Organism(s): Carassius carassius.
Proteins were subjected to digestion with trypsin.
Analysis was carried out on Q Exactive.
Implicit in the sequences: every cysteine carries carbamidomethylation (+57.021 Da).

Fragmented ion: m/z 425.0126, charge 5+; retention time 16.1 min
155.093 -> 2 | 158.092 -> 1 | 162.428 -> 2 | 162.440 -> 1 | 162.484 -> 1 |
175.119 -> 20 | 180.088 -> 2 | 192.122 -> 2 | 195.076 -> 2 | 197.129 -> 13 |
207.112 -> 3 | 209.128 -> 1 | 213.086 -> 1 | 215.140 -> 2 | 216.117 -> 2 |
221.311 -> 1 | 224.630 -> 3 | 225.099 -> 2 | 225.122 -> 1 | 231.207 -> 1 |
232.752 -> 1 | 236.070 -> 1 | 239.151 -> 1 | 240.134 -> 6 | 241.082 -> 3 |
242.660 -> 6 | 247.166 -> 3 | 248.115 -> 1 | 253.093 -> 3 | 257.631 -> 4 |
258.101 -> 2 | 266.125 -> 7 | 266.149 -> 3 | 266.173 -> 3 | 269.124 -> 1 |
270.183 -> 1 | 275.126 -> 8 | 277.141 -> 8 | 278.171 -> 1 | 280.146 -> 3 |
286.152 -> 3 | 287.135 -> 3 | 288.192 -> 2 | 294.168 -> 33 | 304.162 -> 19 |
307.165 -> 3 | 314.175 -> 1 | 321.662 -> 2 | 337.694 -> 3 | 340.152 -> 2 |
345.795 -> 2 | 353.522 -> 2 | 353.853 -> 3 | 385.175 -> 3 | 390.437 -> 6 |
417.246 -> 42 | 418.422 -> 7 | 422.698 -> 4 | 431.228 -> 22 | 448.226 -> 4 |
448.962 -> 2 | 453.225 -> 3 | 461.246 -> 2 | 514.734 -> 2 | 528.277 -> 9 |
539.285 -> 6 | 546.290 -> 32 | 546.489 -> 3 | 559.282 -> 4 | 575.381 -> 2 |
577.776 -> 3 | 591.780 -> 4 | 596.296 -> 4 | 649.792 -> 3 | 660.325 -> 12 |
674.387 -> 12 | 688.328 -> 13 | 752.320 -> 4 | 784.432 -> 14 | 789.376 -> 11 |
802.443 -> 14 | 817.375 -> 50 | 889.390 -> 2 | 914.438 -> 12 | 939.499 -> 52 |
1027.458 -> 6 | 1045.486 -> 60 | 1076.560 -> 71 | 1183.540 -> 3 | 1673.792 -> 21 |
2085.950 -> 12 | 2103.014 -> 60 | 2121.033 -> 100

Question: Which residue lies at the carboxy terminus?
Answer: Arginine (R)

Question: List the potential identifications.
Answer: RHHQEEIDHHQKEIER, probability 0.99

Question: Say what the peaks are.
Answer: 158.092 y1-NH3, 175.119 y1, 207.112 b3-H2O++, 209.128 y3++, 216.117 b3++, 225.099 int DH-CO, 253.093 int DH, 266.125 int HQ, 266.173 a2, 275.126 int HH, 277.141 b2-NH3, 280.146 b4++, 286.152 y2-H2O, 287.135 y2-NH3, 294.168 b2, 304.162 y2, 337.694 y5++, 417.246 y3, 431.228 b3, 461.246 y7-H2O++, 514.734 b8-NH3++, 528.277 y4-H2O, 546.290 y4, 559.282 b4, 591.780 b9++, 596.296 y9++, 674.387 y5, 688.328 b5, 784.432 y6-H2O, 789.376 a6, 802.443 y6, 817.375 b6, 914.438 y14++, 939.499 y7, 1027.458 b8-H2O, 1045.486 b8, 1076.560 y8, 1673.792 y13-NH3, 2121.033 precursor

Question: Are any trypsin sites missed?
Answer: 2 left uncut: after R1 and K12.

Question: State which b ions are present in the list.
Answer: b2, b3, b4, b5, b6, b8 and b9.

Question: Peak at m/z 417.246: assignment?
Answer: Peak at m/z 417.246, assigned y3: the last 3 residues (IER), charge 1+.